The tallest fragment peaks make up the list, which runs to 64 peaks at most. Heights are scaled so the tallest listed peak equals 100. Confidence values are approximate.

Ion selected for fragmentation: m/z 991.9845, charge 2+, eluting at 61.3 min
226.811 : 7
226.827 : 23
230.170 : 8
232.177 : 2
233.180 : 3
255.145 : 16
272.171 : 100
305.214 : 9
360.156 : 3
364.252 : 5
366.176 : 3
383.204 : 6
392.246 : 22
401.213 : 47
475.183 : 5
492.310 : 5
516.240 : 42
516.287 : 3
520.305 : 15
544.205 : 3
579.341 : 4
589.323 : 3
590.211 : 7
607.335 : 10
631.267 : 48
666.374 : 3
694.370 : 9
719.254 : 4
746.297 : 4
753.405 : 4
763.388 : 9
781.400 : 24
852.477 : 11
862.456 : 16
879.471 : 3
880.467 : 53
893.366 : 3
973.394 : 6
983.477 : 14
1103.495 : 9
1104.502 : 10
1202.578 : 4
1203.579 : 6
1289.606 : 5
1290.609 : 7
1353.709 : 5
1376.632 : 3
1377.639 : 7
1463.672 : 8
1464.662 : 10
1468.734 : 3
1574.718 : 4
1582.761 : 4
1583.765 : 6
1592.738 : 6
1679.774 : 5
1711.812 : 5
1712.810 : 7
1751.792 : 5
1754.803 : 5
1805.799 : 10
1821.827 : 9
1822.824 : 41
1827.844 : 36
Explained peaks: 272.171 y2 +PR | 401.213 y3 +E | 516.240 y4 +D | 631.267 y5 +D | 746.297 y6 +D | 893.366 y7 +F | 1103.495 y9 +IP | 1202.578 y10 +V | 1289.606 y11 +S | 1376.632 y12 +S | 1463.672 y13 +S | 392.246 b1 +(+304.21)-S | 520.305 b2 +Q | 607.335 b3 +S | 694.370 b4 +S | 781.400 b5 +S | 880.467 b6 +V | 1582.761 b12 | 1711.812 b13 +E | 255.145 y2-17 | 383.204 y3-18 | 973.394 y8-17 | 589.323 b3-18 | 763.388 b5-18 | 862.456 b6-18 | 364.252 a1 | 492.310 a2 | 579.341 a3 | 666.374 a4 | 753.405 a5 | 852.477 a6 | 983.477 prec-17^2 | 360.156 internal-PFD | 475.183 internal-PFDD | 590.211 internal-PFDDD | 719.254 internal-PFDDDE | 305.214 whole tag | 1104.502 y9+i | 1203.579 y10+i | 1290.609 y11+i | 1583.765 b12+i | 1712.810 b13+i
Putative IDs: {"(+304.21)-SQSSSVIPFDDDEPR": 0.99}
Mods: a TMTpro tag on the N-terminus
Theoretical neutral mass: 1981.9554 Da
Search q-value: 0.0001
Taxon: Bdellovibrio bacteriovorus

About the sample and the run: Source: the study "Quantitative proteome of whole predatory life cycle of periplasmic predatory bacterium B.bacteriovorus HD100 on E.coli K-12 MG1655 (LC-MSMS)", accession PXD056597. The biological source of the sample is Bdellovibrio bacteriovorus HD100. Experimental condition: strain: HD100 and K-12 MG1655; material: cell pellet; genotype: wild type; medium: Ca/HEPES buffer. The protease here was trypsin. Instrument | Orbitrap Fusion Lumos.